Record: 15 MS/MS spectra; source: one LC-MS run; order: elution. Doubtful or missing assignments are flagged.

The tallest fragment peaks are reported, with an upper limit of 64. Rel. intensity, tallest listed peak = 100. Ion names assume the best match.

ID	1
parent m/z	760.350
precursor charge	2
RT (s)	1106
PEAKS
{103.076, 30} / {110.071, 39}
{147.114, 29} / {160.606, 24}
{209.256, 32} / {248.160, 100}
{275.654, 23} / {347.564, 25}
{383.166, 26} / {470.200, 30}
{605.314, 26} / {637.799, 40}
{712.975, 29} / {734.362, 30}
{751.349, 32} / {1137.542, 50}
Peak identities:
m/z 147.114: y1 +K
m/z 248.160: y2 +T
m/z 605.314: y7
m/z 734.362: y8 +Q[+0.9840]
m/z 1137.542: y12
m/z 637.799: y13++ +H
m/z 383.166: b4
m/z 470.200: b5 +S
m/z 751.349: parent-H2O++
m/z 110.071: H immonium
Proposed peptides:
1. ASSHSSQTQ[+0.9840]GGGSVTK (prob. 0.80)
2. ASSHSSQ[+0.9840]TQGGGSVTK (prob. 0.10)
The peaks do not settle the modification site.
Organism: Homo sapiens

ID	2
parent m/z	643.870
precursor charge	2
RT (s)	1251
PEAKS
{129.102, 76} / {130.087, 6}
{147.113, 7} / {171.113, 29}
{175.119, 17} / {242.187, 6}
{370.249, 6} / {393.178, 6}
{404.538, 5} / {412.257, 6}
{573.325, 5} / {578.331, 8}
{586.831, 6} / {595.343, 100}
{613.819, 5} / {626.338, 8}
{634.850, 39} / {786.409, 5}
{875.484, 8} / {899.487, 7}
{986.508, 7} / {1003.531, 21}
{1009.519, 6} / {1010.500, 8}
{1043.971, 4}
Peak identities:
m/z 147.113: y1 +K
m/z 875.484: y7
m/z 171.113: b1 +[+42.0106]-K
m/z 412.257: b3 +LQ
m/z 899.487: b7
m/z 129.102: y1-H2O
m/z 130.087: y1-NH3
m/z 986.508: y8-NH3
Proposed peptides:
1. [+42.0106]-KLQETKELQK (prob. 0.40)
2. K[+42.0106]LQETKELQK (prob. 0.25)
3. KLQEEIVNSVK (prob. 0.20)

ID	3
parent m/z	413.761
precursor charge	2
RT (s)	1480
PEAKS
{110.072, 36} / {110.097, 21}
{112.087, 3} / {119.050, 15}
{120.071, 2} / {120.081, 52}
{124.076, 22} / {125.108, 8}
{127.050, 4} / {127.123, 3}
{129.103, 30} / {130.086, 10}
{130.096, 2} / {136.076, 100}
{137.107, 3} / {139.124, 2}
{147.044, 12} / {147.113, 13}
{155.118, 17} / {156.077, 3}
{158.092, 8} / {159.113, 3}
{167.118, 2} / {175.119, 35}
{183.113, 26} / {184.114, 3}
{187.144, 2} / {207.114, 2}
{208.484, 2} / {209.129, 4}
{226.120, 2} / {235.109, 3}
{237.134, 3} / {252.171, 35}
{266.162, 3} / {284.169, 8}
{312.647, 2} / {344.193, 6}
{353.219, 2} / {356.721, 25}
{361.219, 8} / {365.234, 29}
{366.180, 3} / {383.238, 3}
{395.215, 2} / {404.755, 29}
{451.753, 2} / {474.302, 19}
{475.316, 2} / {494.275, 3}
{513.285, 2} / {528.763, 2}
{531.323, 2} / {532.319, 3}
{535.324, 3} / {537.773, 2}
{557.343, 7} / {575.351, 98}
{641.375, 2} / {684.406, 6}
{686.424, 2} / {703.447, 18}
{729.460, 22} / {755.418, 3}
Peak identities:
m/z 175.119: y1 +R
m/z 361.219: y3 +SV
m/z 474.302: y4 +I
m/z 575.351: y5 +T
m/z 703.447: y6 +K
m/z 124.076: b1 +[+26.0157]-P
m/z 252.171: b2 +K
m/z 353.219: b3 +T
m/z 158.092: y1-NH3
m/z 344.193: y3-NH3
m/z 557.343: y5-H2O
m/z 686.424: y6-NH3
m/z 535.324: b5-H2O
m/z 404.755: parent-H2O++
m/z 112.087: R-NH3 immonium
Proposed peptides:
1. [+26.0157]-PKTISVR (prob. 0.75)

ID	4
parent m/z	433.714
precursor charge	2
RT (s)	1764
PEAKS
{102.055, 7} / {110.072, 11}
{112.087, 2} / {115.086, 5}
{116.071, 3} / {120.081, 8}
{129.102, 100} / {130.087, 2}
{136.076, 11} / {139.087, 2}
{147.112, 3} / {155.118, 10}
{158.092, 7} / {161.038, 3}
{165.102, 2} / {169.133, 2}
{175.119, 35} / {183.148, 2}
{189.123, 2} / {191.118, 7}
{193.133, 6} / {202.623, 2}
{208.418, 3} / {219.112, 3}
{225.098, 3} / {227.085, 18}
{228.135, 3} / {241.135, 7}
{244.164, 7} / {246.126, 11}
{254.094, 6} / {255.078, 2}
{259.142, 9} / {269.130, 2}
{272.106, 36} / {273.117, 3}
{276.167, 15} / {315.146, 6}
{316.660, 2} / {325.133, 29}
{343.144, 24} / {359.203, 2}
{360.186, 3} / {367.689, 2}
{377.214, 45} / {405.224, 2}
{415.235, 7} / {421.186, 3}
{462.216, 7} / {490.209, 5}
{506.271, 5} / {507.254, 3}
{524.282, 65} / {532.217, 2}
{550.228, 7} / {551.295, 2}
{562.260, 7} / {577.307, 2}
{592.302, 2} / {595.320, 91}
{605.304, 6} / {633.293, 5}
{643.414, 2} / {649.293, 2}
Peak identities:
m/z 175.119: y1 +R
m/z 276.167: y2 +T
m/z 377.214: y3 +T
m/z 524.282: y4 +F
m/z 595.320: y5 +A
m/z 272.106: b2 +C[+39.9949]K
m/z 343.144: b3 +A
m/z 490.209: b4 +F
m/z 158.092: y1-NH3
m/z 259.142: y2-NH3
m/z 359.203: y3-H2O
m/z 360.186: y3-NH3
m/z 506.271: y4-H2O
m/z 507.254: y4-NH3
m/z 577.307: y5-H2O
m/z 254.094: b2-H2O
m/z 255.078: b2-NH3
m/z 325.133: b3-H2O
m/z 315.146: a3
m/z 462.216: a4
m/z 191.118: internal-AF-CO
m/z 219.112: internal-AF
m/z 112.087: R-NH3 immonium
m/z 120.081: F immonium
Proposed peptides:
1. C[+39.9949]KAFTTR (prob. 0.75)

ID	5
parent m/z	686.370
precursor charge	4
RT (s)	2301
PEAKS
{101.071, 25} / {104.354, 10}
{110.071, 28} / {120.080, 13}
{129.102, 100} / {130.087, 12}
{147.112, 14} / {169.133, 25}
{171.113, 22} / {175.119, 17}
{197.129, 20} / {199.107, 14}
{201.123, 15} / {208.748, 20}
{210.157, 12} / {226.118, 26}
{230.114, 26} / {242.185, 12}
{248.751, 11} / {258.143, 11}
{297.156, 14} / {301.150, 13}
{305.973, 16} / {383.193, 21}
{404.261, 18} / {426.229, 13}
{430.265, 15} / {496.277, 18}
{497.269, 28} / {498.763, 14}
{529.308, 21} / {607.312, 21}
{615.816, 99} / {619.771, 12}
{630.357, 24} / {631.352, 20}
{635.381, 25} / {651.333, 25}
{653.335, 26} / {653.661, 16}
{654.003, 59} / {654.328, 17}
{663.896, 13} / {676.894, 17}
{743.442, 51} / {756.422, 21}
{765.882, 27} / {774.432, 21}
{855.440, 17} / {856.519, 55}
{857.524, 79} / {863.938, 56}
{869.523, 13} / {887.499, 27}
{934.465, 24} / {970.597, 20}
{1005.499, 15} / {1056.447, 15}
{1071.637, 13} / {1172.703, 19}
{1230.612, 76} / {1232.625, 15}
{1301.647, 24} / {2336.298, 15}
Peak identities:
m/z 175.119: y1 +R
m/z 404.261: y3 +TK
m/z 934.465: y8
m/z 1005.499: y9 +A
m/z 1230.612: y11 +PQ
m/z 615.816: y11++
m/z 1301.647: y12 +A
m/z 651.333: y12++
m/z 765.882: y14++ +TQ
m/z 863.938: y16++ +PV
m/z 242.185: b2 +LK
m/z 774.432: b8
m/z 887.499: b9 +I
m/z 756.422: b15++
m/z 607.312: y11-NH3++
m/z 855.440: y16-NH3++
m/z 869.523: b9-H2O
m/z 258.143: internal-GSI
m/z 297.156: internal-QAP
m/z 301.150: internal-TQA
m/z 426.229: internal-SIQP
m/z 430.265: internal-KTVT
m/z 497.269: internal-PVTQA
m/z 101.071: Q immonium
Proposed peptides:
1. LKTVTSGSIQPVTQAPQAGQMVDTKR picked at isotope +1 (prob. 0.80)
2. LKTVTSGSIQ[+0.9840]PVTQAPQAGQMVDTKR (prob. 0.05)
Deamidation and a 13C precursor both add about 1 Da.
Organism: Homo sapiens

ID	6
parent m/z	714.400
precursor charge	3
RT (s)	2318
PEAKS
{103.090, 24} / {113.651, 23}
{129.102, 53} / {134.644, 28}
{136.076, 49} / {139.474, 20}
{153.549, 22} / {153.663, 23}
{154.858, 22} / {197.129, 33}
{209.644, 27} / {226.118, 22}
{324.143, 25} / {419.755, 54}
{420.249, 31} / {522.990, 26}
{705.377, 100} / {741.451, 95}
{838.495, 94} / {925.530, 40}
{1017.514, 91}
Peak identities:
m/z 741.451: y7
m/z 838.495: y8 +P
m/z 419.755: y8++
m/z 925.530: y9 +S
m/z 129.102: y1-H2O
m/z 226.118: b2-NH3
m/z 136.076: Y immonium
Proposed peptides:
1. NKKLEEGGPVYSPPAEVVVK picked at isotope +1 (prob. 0.60)

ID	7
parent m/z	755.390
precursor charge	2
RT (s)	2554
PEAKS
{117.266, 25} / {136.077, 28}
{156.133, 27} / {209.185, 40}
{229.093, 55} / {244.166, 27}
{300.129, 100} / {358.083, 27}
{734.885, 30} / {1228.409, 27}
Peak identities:
m/z 244.166: y2 +PK
m/z 229.093: b2 +NN
m/z 300.129: b3 +A
m/z 136.077: Y immonium
Proposed peptides:
1. NNATVKGVN[+0.9840]FYGPK (prob. 0.45)
2. NNATVKGVNFYGPK picked at isotope +1 (prob. 0.10)
Deamidation and a 13C precursor both add about 1 Da.

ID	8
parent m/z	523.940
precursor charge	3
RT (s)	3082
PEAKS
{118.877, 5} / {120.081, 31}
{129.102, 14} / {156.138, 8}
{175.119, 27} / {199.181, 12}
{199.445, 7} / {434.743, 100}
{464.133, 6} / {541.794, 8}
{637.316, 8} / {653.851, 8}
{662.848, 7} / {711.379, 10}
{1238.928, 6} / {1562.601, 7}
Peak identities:
m/z 175.119: y1 +R
m/z 434.743: y6++
m/z 541.794: y8++ +VD
m/z 662.848: y10++ +EL
m/z 711.379: y11++ +P
m/z 653.851: y10-H2O++
m/z 637.316: b6-CH4SO
m/z 120.081: F immonium
Proposed peptides:
1. M[+15.9949]PELVDFRQYVR picked at isotope +1 (prob. 0.90)
Bonds covered: 5 of 11; Organism: Homo sapiens; Residues the ladder does not order: E3-L4, V5-D6, F7-V11

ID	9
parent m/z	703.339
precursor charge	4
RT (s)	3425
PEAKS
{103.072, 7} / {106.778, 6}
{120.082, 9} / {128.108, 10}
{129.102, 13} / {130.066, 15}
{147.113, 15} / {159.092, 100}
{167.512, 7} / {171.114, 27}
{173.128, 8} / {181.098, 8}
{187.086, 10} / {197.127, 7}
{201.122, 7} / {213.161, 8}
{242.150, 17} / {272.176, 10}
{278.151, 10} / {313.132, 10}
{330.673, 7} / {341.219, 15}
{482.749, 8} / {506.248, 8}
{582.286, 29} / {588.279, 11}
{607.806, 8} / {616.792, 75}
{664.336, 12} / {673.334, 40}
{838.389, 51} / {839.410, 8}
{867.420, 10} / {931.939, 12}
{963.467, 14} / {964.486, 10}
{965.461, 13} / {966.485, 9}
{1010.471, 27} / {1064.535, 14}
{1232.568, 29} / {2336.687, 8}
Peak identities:
m/z 147.113: y1 +K
m/z 582.286: y5
m/z 1232.568: y10
m/z 616.792: y10++
m/z 242.150: b2 +QL
m/z 664.336: b6
m/z 129.102: y1-H2O
m/z 120.082: F immonium
Proposed peptides:
1. QLAYSTVGTPDYIAPEVFM[+15.9949]QTGYNK picked at isotope +1 (prob. 0.60)

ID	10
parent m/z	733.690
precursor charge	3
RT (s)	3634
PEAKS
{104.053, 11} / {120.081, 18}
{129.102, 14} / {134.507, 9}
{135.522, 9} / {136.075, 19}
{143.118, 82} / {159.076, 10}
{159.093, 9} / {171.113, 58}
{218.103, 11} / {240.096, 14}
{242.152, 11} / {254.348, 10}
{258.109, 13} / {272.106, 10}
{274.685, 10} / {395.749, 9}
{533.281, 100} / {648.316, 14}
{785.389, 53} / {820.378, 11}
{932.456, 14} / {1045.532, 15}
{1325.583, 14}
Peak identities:
m/z 533.281: y4
m/z 648.316: y5 +D
m/z 1325.583: y10
m/z 820.378: y12++ +WK
m/z 171.113: b2 +AV
m/z 242.152: b3 +A
m/z 143.118: a2
m/z 159.076: internal-AS
m/z 104.053: M immonium
m/z 120.081: F immonium
m/z 159.093: W immonium
Proposed peptides:
1. AVASMVWKEC[+57.0215]FLQDPFNR picked at isotope +1 (prob. 0.90)
Bonds covered: 6 of 17; Organism: Homo sapiens; Residues the ladder does not order: A1-V2, S4-V6, W7-K8, E9-Q13, P15-R18

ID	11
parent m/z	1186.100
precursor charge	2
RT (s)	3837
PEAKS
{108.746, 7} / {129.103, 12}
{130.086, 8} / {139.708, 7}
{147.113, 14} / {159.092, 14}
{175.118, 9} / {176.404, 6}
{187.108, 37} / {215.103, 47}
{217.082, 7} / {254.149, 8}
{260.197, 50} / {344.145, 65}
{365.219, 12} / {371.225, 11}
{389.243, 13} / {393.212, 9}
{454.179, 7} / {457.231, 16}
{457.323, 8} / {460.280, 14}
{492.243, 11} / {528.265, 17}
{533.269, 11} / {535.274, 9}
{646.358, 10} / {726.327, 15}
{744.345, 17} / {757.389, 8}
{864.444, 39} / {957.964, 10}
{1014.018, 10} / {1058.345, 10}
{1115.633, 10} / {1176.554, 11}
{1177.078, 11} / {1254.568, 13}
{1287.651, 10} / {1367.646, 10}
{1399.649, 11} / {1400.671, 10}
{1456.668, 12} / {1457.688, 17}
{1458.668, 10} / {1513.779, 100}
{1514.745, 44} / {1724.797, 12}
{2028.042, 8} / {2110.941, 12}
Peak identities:
m/z 147.113: y1 +K
m/z 260.197: y2 +L
m/z 389.243: y3 +E
m/z 460.280: y4 +A
m/z 646.358: y5 +W
m/z 1115.633: y9
m/z 1287.651: y11 +GD
m/z 1513.779: y13 +PE
m/z 757.389: y13++
m/z 864.444: y15++ +TL
m/z 1014.018: y18++ +LAD
m/z 215.103: b2 +DV
m/z 344.145: b3 +E
m/z 457.231: b4 +L
m/z 528.265: b5 +A
m/z 744.345: b7 +DT
m/z 129.103: y1-H2O
m/z 130.086: y1-NH3
m/z 371.225: y3-H2O
m/z 726.327: b7-H2O
m/z 187.108: a2
m/z 1177.078: parent-NH3++
m/z 217.082: internal-DT
m/z 159.092: W immonium
Proposed peptides:
1. DVELADTLPEGDREALWAELK picked at isotope +1 (prob. 0.99)
Bonds covered: 14 of 20; Organism: Homo sapiens; Residues the ladder does not order: D1-V2, P9-E10, G11-D12, R13-L16

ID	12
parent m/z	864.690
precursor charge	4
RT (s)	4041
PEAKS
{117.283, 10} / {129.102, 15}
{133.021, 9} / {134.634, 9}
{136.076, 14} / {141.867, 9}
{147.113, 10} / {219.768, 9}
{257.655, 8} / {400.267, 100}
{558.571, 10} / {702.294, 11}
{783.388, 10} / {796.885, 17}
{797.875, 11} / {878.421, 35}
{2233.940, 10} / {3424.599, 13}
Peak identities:
m/z 147.113: y1 +K
m/z 400.267: y3 +PR
m/z 796.885: y14++
m/z 878.421: y15++ +Y
m/z 129.102: y1-H2O
m/z 136.076: Y immonium
Proposed peptides:
1. EKIPIIVGDYGPMWVYPTSTFDC[+57.0215]VVADPRK picked at isotope +2 (prob. 0.60)

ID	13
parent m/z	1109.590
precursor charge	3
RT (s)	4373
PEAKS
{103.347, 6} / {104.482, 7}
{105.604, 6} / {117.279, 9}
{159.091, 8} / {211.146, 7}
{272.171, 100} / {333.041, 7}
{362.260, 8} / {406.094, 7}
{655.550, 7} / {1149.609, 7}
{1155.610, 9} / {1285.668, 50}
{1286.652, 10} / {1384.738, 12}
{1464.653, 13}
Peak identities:
m/z 272.171: y2 +PR
m/z 1155.610: y10
m/z 1149.609: y22++
m/z 1384.738: b26++
m/z 211.146: internal-LP
m/z 159.091: W immonium
Proposed peptides:
1. SC[+57.0215]KLLPDGRTLIVGGEASTLTIWDLASPTPR picked at isotope +2 (prob. 0.60)
2. AISSSAISRAVSDASAGDYGSAIETLVTAISLIK picked at isotope +2 (prob. 0.10)
More than one sequence is compatible with the scan.

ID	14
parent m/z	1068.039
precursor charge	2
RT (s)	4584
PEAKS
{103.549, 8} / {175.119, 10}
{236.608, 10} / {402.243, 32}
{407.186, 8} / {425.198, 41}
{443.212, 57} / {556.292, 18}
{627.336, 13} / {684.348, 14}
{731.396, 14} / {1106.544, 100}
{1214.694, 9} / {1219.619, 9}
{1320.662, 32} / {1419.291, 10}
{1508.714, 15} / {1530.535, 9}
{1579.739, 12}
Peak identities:
m/z 175.119: y1 +R
m/z 402.243: y3 +QV
m/z 731.396: y6 +TLD
m/z 1106.544: y9 +PYD
m/z 1219.619: y10 +L
m/z 1320.662: y11 +T
m/z 1508.714: y13 +GM
m/z 1579.739: y14 +A
m/z 443.212: b4
m/z 556.292: b5 +I
m/z 627.336: b6 +A
m/z 684.348: b7 +G
m/z 425.198: b4-H2O
Proposed peptides:
1. [+42.0106]-ALSEIAGMTLPYDTLDQVR (prob. 0.90)
Bonds covered: 10 of 18; Organism: Homo sapiens; Residues the ladder does not order: A1-E4, P11-D13, T14-D16, Q17-V18

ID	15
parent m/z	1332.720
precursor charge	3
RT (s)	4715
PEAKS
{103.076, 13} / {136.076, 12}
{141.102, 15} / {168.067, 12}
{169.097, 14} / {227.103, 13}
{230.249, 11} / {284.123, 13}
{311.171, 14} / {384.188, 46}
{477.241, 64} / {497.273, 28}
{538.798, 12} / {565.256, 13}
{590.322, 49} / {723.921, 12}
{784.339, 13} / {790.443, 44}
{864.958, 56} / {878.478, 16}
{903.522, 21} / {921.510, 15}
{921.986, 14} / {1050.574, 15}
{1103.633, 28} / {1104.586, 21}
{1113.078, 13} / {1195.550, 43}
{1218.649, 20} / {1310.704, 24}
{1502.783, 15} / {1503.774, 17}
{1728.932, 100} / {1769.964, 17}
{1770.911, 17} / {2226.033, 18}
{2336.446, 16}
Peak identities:
m/z 477.241: y4
m/z 590.322: y5 +I
m/z 790.443: y7 +SI
m/z 903.522: y8 +L
m/z 1103.633: y10 +SL
m/z 1218.649: y11 +D
m/z 1728.932: y16
m/z 864.958: y16++
m/z 921.510: y17++ +L
m/z 1113.078: y22++
m/z 1050.574: b10
m/z 1769.964: b17
m/z 1104.586: y22-NH3++
m/z 1770.911: y35-NH3++
m/z 141.102: internal-PA-CO
m/z 169.097: internal-PA
m/z 227.103: internal-PE
m/z 284.123: internal-PEG
m/z 311.171: internal-AAPA
m/z 384.188: internal-PASGA
m/z 497.273: internal-PASGAL
m/z 136.076: Y immonium
Proposed peptides:
1. IPEPIKEATALFYGPAAPASGALPEGQVDSLLSIISSQR picked at isotope +2 (prob. 0.90)
Bonds covered: 10 of 38; Organism: Homo sapiens; Residues the ladder does not order: I1-A10, L11-A17, P18-A22, P24-V28, S30-L31, S33-I34, S36-R39

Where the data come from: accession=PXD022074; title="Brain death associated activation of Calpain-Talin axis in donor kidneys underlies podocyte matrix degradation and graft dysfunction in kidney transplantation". Origin (species): Homo sapiens. Experimental condition: run type: fraction series; material: kidney cortex biopsy, pooled; fraction: gel slice 10. The digesting enzyme was trypsin. The peptides were measured on Q Exactive HF.